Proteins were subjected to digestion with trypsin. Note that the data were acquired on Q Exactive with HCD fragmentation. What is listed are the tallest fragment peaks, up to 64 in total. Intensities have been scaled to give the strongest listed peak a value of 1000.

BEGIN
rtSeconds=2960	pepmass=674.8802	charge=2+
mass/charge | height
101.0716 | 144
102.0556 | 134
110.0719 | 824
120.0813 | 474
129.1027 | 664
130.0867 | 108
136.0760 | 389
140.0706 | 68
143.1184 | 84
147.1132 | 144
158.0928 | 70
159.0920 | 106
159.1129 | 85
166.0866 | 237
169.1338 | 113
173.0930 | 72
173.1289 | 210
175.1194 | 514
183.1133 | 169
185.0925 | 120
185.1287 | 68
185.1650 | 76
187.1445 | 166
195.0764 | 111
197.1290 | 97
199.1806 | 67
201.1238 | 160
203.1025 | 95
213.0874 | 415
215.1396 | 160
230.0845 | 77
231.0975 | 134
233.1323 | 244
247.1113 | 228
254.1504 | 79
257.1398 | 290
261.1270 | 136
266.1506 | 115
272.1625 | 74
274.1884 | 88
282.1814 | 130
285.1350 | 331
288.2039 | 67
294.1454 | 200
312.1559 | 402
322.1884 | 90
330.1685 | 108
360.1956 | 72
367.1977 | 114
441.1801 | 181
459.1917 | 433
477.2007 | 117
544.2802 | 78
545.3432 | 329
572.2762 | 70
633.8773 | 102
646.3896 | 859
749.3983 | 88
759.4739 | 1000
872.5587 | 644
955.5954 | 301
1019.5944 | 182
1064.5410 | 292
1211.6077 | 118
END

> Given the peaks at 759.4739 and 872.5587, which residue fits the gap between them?
With a residue mass of 113.0841, leucine or isoleucine (L/I) matches the gap of 113.0848.

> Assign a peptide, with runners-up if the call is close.
  ETVM(ox)IITGTLVR (0.99)

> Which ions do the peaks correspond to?
y7	759.4739
y6	646.3896
y8	872.5587
y1	175.1194
b4-H2O	459.1917
b2-H2O	213.0874
b3-H2O	312.1559
y5	545.3432
y9-CH4SO	955.5954
int. M(ox)I-CO	233.1323
int. VM(ox)	247.1113
int. TV-CO	173.1289
y9	1019.5944
int. TV-H2O	183.1133
int. IT-CO	187.1445
int. TV	201.1238
int. IT	215.1396
int. M(ox)I	261.1270
b2	231.0975
a1	102.0556
b4	477.2007
b3	330.1685
int. IT-H2O	197.1290
a2	203.1025
y2	274.1884
int. ITG-H2O	254.1504
int. ITG	272.1625
int. VM(ox)I	360.1956
y1-NH3	158.0928
b5-H2O	572.2762

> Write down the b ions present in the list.
b2, b3 and b4.

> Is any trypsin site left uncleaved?
No missed cleavages.

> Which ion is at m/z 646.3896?
m/z 646.3896, ion y6, the last 6 residues (TGTLVR), charge 1+.

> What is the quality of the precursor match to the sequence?
The calculated m/z equals 674.8789; accordingly, the error equals +2.0 ppm.